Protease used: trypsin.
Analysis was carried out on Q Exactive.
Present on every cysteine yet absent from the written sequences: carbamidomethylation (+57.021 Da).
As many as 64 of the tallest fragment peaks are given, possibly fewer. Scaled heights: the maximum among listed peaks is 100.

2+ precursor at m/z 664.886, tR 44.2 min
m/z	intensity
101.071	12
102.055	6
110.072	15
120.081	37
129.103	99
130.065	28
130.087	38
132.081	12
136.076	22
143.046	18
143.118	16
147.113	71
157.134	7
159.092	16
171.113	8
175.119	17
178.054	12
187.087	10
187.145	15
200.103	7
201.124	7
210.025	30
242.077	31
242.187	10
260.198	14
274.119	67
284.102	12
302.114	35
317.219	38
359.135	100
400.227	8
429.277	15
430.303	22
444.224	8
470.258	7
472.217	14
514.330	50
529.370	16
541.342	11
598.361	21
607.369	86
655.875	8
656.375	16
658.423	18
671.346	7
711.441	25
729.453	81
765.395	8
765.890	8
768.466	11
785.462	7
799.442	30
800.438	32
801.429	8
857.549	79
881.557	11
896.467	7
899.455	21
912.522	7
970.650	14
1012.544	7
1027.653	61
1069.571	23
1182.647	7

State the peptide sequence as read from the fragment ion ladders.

Converting the precursor at m/z 664.886 (2+) to neutral mass gives 1327.757 Da.

y series (read from the C-terminus; start 19.018, water plus a proton):
y1 147.113: +128.095 = K
y2 260.198: +113.085 = L/I
y3 317.219: +57.021 = G
y4 430.303: +113.084 = L/I
y5 529.370: +99.067 = V
y6 658.423: +129.053 = E
y7 729.453: +71.030 = A
y8 857.549: +128.096 = K
y10 1027.653: +170.104 = a gap (could be A + V, or G + L/I, in either order)
MH+ - last y ion: 301.11 = a gap (could be D + W, in either order)

Beginning at a proton (1.007), read the b ions from the N-terminus:
b2 302.114: +301.107 = a gap (could be D + W, in either order)
b3 359.135: +57.021 = G
b4 472.217: +113.082 = L/I
b6 671.346: +199.129 = a gap (could be A + K, in either order)
b8 899.455: +228.109 = a gap (could be D + L/I, or E + V, or M + P, in either order)
b9 1012.544: +113.089 = L/I
b10 1069.571: +57.027 = G
b11 1182.647: +113.076 = L/I
Step from the final b ion to the whole peptide (MH+ - H2O): 128.11 = K

Putting the steps together: <gap 301.107>GLKAEVLGLK. This is not a full sequence. L stands for leucine or isoleucine, which have the same mass.

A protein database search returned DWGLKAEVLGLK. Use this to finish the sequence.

DW weighs 301.106, for the gap of 301.107.
Whole peptide: calculated 1327.750 Da, measured 1327.757.

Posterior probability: 99%
Interpreted peaks: 147.113 -> y1 +K | 260.198 -> y2 +L | 317.219 -> y3 +G | 430.303 -> y4 +L | 529.370 -> y5 +V | 658.423 -> y6 +E | 729.453 -> y7 +A | 857.549 -> y8 +K | 429.277 -> y8^2 | 1027.653 -> y10 +GL | 514.330 -> y10^2 | 607.369 -> y11^2 +W | 302.114 -> b2 +DW | 359.135 -> b3 +G | 472.217 -> b4 +L | 671.346 -> b6 +KA | 899.455 -> b8 +EV | 1012.544 -> b9 +L | 1069.571 -> b10 +G | 1182.647 -> b11 +L | 129.103 -> y1-H2O | 130.087 -> y1-NH3 | 242.187 -> y2-H2O | 711.441 -> y7-H2O | 598.361 -> y11-H2O^2 | 284.102 -> b2-H2O | 274.119 -> a2 | 444.224 -> a4 | 655.875 -> precursor-H2O^2 | 656.375 -> precursor-NH3^2 | 143.118 -> GL-CO internal | 171.113 -> GL internal | 102.055 -> immonium E | 159.092 -> immonium W